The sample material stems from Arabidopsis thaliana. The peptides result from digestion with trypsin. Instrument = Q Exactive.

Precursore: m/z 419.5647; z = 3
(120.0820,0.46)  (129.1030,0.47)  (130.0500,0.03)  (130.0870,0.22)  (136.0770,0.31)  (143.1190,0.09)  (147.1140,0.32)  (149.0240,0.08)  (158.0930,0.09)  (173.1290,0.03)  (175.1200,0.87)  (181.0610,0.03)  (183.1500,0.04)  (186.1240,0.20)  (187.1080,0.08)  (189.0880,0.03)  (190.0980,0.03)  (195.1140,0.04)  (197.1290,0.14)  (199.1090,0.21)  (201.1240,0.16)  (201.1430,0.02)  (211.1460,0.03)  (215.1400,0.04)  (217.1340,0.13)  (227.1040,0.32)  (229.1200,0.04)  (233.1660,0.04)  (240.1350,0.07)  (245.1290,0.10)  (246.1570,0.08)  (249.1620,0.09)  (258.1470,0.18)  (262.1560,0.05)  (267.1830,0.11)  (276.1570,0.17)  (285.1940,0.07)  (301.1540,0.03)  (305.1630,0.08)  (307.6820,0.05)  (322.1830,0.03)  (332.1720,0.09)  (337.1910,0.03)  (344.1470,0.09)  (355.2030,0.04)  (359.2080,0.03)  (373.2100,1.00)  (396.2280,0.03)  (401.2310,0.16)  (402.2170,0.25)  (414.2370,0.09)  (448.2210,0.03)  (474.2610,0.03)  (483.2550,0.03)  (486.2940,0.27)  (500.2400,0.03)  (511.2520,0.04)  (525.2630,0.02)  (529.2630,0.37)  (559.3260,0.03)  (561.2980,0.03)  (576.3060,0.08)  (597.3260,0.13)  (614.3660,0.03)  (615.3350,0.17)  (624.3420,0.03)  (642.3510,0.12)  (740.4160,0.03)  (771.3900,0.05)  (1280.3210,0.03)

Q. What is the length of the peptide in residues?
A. Peptide length = 11 residues.

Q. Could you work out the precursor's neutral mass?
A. 1255.672 Da. Working: subtract the proton mass 1.00728 from the m/z, then multiply by 3.

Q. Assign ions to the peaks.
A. 147.11: y1, 276.16: y2, 373.21: y3, 187.11: y3++, 486.29: y4, 615.34: y5, 186.12: b2, 285.19: b3, 414.24: b4, 529.26: b5, 642.35: b6, 771.39: b7, 129.10: y1-H2O, 130.09: y1-NH3, 258.15: y2-H2O, 355.20: y3-H2O, 597.33: y5-H2O, 267.18: b3-H2O, 396.23: b4-H2O, 199.11: b4-NH3++, 511.25: b5-H2O, 624.34: b6-H2O, 183.15: int(LP-CO), 201.12: int(VE-CO), 211.15: int(LP), 227.10: int(PE), 229.12: int(VE), 344.15: int(VED)

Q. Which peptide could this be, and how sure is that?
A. GKVEDIELPEK, 99%

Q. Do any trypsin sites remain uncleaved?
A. 1; cleavage was missed after K2.